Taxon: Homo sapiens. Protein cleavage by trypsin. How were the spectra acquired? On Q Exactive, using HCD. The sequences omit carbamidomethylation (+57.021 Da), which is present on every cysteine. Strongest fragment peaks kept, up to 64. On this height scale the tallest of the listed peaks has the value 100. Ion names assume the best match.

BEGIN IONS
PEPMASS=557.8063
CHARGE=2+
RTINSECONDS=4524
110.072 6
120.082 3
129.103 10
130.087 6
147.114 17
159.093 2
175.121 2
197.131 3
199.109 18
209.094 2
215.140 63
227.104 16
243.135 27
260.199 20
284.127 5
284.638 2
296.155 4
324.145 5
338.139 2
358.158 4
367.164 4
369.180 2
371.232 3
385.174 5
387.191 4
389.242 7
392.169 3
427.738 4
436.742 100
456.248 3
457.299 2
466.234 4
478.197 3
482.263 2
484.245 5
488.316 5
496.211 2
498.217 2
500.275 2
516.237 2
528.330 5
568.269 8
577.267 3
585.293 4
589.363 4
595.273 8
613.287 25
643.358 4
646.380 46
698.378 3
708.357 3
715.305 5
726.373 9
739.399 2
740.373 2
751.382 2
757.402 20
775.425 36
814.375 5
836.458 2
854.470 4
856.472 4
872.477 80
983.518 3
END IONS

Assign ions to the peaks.
147.114 is y1 | 260.199 is y2 | 389.242 is y3 | 488.316 is y4 | 589.363 is y5 | 646.380 is y6 | 775.425 is y7 | 872.477 is y8 | 436.742 is y8^2 | 243.135 is b2 | 726.373 is b7 | 129.103 is y1-H2O | 130.087 is y1-NH3 | 371.232 is y3-H2O | 854.470 is y8-H2O | 427.738 is y8-H2O^2 | 983.518 is y9-H2O | 708.357 is b7-H2O | 215.140 is a2 | 698.378 is a7 | 199.109 is internal EP-CO | 209.094 is internal EP-H2O | 227.104 is internal EP | 284.127 is internal PEG | 385.174 is internal PEGT | 387.191 is internal EGTV | 484.245 is internal PEGTV | 613.287 is internal PEGTVE

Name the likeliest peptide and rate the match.
LEPEGTVEIK, probability 99%

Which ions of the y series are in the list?
y1, y2, y3, y4, y5, y6, y7 and y8.

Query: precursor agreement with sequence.
Compared with the calculated m/z (557.8032), the error amounts to +5.6 ppm.